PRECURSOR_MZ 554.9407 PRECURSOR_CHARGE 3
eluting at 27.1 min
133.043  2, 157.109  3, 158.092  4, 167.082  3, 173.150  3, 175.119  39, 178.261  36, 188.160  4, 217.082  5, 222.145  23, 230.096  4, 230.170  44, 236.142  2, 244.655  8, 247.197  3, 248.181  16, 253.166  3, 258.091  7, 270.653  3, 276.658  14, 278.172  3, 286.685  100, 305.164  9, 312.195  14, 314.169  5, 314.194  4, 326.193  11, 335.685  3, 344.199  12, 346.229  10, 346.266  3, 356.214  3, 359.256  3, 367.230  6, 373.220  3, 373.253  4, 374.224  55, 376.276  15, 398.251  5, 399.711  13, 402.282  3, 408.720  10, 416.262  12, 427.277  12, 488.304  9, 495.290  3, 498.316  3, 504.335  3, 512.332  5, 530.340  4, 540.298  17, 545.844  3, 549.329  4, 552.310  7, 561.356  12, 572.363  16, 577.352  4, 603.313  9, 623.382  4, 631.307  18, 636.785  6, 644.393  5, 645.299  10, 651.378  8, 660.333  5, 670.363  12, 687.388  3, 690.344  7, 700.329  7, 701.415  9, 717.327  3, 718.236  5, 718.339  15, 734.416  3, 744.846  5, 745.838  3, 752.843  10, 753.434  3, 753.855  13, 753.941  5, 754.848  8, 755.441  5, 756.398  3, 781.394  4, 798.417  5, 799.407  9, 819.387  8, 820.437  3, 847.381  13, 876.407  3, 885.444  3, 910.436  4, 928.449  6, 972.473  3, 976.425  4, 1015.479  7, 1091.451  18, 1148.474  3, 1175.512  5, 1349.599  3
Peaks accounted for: y1 +R = 175.119 | y5 = 572.363 | y5²⁺ = 286.685 | y6 +D = 687.388 | y6²⁺ = 344.199 | y7²⁺ +E = 408.720 | y11²⁺ = 645.299 | b2 +(tmt)-GS = 374.224 | b4 +PC(cam) = 631.307 | b5 +S = 718.339 | b6 +E = 847.381 | b7 +E = 976.425 | b8 +D = 1091.451 | b9 +G = 1148.474 | b12²⁺ +ALR = 744.846 | y1-H2O = 157.109 | y1-NH3 = 158.092 | y2-NH3 = 314.194 | y3-NH3 = 427.277 | y4-NH3 = 498.316 | y5-NH3²⁺ = 278.172 | y6-NH3 = 670.363 | y6-NH3²⁺ = 335.685 | y7-H2O = 798.417 | y7-NH3 = 799.407 | y7-H2O²⁺ = 399.711 | y8-NH3 = 928.449 | y9-NH3 = 1015.479 | y10-NH3 = 1175.512 | y11-NH3²⁺ = 636.785 | b2-H2O = 356.214 | b5-H2O = 700.329 | a2 = 346.229 | a4 = 603.313 | a5 = 690.344 | a6 = 819.387 | int(SE) = 217.082 | int(PC(cam)-CO) = 230.096 | int(PC(cam)) = 258.091 | int(GALR) = 398.251 | int(PC(cam)SEED) = 718.236 | immonium C(cam) = 133.043 | intact tag = 230.170
Peptide: (tmt)-GSPC(cam)SEEDGALRR
Match confidence: 99%
Theoretical neutral mass: 1661.7994 Da
Share of listed intensity explained: 58%
Bond coverage: 8 of 12
From protein: Fanconi anemia group I protein isoform X1 (Fanci, A0A8C2MN62)
Residues: 53-65
Species: Cricetulus griseus
Observed mass: 1661.800 Da
Residues the ladder does not order: G1-S2, P3-C4, A10-R12

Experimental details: The sample was obtained from Cricetulus griseus. Sample conditions: tmt channels: CHO-K1-IgG cells, CHL-YN-IgG cells, lung tissue (triplicates); fraction: 12. Proteins were subjected to digestion with trypsin. How were the spectra acquired? On Orbitrap Fusion Lumos, using HCD.